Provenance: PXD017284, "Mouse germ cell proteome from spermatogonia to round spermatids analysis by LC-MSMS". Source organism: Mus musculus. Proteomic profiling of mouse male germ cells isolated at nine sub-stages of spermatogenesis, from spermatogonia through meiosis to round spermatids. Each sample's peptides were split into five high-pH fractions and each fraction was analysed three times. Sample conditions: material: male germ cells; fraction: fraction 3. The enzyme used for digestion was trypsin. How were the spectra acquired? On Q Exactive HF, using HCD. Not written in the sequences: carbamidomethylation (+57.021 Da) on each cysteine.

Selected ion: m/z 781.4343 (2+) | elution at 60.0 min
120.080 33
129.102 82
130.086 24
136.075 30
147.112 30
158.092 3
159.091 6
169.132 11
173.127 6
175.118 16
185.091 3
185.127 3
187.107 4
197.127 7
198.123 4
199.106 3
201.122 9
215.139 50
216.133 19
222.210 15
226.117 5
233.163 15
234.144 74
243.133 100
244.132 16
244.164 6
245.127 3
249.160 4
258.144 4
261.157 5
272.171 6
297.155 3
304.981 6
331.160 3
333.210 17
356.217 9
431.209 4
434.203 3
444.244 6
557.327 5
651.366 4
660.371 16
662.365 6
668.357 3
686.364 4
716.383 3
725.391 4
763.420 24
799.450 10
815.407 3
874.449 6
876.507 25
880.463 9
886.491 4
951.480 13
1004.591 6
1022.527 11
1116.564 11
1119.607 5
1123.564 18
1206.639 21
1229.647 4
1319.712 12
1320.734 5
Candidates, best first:
#1 IEISDKITSELVSK	confident
Mods: none
Monoisotopic mass: 1560.8611 Da
Precursor mass error: -4.5 ppm
Matched intensity: 68%
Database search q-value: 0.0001
Protein's organism: Mus musculus
Fragment annotation: 243.133 [b2], 129.102 [y1-18], 234.144 [y2], 215.139 [a2], 147.112 [y1], 876.507 [y8], 763.420 [y7], 130.086 [y1-17], 1206.639 [y11], 216.133 [y2-18], 333.210 [y3], 660.371 [y12(2+)], 1319.712 [y12], 1116.564 [b10], 799.450 [b7], 201.122 [internal IS], 356.217 [b3], 173.127 [internal IS-28], 662.365 [y6], 1004.591 [y9], 444.244 [internal ISDK], 1119.607 [y10], 557.327 [y5-18], 1229.647 [b11], 431.209 [internal ITSE], 686.364 [b6], 187.107 [internal VS], 651.366 [y12-18(2+)], 331.160 [internal SDK], 668.357 [b6-18], 716.383 [y13-17(2+)]